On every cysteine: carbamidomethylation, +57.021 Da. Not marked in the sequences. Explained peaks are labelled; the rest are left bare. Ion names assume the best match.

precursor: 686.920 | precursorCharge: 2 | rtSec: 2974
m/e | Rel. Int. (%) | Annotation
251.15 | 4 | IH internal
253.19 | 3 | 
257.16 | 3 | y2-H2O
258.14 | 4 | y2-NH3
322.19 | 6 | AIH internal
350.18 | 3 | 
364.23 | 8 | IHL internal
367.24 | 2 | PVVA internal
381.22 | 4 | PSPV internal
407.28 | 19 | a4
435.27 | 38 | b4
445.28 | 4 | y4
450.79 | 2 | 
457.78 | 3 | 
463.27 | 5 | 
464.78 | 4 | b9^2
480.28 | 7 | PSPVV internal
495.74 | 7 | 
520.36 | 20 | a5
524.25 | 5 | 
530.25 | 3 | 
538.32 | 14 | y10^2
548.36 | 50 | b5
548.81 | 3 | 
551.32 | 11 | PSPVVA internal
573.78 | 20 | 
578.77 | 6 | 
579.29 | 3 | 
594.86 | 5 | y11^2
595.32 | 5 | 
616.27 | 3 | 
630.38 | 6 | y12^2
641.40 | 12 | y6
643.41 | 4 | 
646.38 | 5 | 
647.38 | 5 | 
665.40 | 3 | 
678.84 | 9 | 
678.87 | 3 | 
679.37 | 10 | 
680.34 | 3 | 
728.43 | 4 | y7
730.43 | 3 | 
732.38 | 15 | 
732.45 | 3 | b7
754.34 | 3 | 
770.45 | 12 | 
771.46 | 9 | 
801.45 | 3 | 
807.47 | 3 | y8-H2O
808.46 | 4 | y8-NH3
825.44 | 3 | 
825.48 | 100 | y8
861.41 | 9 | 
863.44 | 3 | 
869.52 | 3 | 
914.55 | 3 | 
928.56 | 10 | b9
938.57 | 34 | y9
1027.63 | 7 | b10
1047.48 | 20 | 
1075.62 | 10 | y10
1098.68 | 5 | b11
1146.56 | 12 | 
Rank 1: IAIHLPSPVVAQK
Certainty: confident
Modifications: none | Molecular formula: C64H109N17O16 | Calculated monoisotopic mass: 1371.8238 Da | Cleavages seen: 10 of 12 | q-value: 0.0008 | Cleavage: one end was not made by the enzyme

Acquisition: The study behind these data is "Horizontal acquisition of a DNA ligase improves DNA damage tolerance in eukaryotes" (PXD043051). Source organism: Adineta vaga. Recorded for this sample: material: whole animal soluble protein extract. Digested with trypsin. Analysis was carried out on timsTOF Pro.